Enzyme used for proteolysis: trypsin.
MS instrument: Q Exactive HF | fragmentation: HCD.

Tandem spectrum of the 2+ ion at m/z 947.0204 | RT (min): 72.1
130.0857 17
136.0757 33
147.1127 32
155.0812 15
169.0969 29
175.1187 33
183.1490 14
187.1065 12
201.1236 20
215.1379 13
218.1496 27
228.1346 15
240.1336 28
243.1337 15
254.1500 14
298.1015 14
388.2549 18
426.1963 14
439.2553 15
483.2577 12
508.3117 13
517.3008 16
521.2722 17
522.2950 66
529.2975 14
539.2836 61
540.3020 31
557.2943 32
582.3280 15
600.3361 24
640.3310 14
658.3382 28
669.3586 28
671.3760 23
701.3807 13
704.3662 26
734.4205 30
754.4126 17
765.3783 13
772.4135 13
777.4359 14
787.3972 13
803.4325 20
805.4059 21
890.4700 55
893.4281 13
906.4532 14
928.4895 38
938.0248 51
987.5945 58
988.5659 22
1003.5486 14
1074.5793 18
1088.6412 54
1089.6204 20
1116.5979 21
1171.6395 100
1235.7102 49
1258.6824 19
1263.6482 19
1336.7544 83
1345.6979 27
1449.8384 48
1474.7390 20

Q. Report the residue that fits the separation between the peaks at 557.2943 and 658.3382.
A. The residue matching the gap of 101.0439 is threonine (T), residue mass 101.0477.

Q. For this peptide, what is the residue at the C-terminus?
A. It is lysine (K).

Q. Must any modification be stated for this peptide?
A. None to report.

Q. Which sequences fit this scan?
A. EGEKLTFTPIFLEAVAK [99%]

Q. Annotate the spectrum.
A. 1336.7544 [y12], 539.2836 [b5-H2O], 987.5945 [y9], 1088.6412 [y10], 938.0248 [prec-H2O(2+)], 1235.7102 [y11], 1449.8384 [y13], 147.1127 [y1], 557.2943 [b5], 658.3382 [b6], 218.1496 [y2], 600.3361 [int(PIFLE)], 671.3760 [int(PIFLEA)], 805.4059 [b7], 1116.5979 [b10], 201.1236 [y2-NH3], 1263.6482 [b11], 388.2549 [y4], 130.0857 [y1-NH3], 517.3008 [y5], 243.1337 [int(LE)], 906.4532 [b8], 777.4359 [y7], 529.2975 [a5], 640.3310 [b6-H2O], 426.1963 [b4-H2O], 298.1015 [b3-H2O], 787.3972 [b7-H2O], 215.1379 [int(LT)]

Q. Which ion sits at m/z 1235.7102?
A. mz=1235.7102; ion=y11; description=the last 11 residues (FTPIFLEAVAK), charge 1+

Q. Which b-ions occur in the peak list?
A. b5, b6, b7, b8, b10 and b11.

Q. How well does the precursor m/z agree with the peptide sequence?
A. That is an error of -1.7 ppm, since the calculated m/z is 947.0220.

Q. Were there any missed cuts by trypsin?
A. The chain stayed uncut after K4, which makes 1.